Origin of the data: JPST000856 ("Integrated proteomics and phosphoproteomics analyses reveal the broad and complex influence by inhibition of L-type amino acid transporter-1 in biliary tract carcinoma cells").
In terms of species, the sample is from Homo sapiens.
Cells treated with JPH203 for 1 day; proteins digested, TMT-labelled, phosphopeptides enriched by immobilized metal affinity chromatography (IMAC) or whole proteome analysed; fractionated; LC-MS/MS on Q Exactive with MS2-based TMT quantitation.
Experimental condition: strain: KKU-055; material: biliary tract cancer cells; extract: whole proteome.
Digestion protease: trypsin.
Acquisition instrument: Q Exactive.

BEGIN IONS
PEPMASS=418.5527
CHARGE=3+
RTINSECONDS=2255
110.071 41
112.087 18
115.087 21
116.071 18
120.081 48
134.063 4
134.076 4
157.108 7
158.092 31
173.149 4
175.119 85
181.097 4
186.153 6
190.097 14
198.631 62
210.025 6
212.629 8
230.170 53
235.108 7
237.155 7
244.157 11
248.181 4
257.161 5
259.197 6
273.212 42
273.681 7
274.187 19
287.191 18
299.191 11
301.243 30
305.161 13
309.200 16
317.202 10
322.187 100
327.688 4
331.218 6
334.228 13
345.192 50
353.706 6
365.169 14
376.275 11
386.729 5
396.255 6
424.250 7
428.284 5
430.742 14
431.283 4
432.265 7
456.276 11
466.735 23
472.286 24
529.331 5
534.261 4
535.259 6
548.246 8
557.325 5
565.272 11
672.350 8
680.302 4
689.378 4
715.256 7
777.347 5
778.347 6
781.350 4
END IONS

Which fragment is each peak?
112.087: immonium R-NH3 | 120.081: immonium F | 157.108: y(1)-H2O | 158.092: y(1)-NH3 | 175.119: y(1) | 230.170: intact tag | 237.155: b(2)^2 | 305.161: y(2)-NH3 | 317.202: b(1) | 322.187: y(2) | 345.192: b(4)^2 | 456.276: b(2)-NH3 | 466.735: b(6)^2 | 548.246: y(4)-NH3 | 557.325: b(3)-NH3 | 565.272: y(4) | 672.350: b(4)-NH3 | 680.302: y(5) | 689.378: b(4) | 781.350: y(6)

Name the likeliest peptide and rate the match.
[+229.1629]-SRTDQDFR
Reliability: 99%

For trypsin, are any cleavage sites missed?
Missed sites: 1, after R2.

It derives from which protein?
RNA-binding protein 6 (RBM6, P78332), residues 263 to 270.

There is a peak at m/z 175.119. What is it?
The annotation at m/z 175.119 is y(1), which stands for the last residue (R), charge 1+.